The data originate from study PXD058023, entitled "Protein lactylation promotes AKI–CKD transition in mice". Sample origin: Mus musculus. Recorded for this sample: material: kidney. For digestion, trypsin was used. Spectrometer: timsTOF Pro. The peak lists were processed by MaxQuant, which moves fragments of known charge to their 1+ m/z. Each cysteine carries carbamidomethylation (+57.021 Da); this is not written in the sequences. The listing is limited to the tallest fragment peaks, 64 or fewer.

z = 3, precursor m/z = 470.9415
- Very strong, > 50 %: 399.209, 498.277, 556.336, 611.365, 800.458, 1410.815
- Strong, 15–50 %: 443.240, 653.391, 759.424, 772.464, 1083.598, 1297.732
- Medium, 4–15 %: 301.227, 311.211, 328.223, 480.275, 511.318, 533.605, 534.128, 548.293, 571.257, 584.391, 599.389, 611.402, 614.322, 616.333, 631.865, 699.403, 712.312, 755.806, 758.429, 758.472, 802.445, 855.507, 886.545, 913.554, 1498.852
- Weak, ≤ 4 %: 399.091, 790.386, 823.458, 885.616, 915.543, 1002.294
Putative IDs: no confident match
Measured neutral mass: 1409.803 Da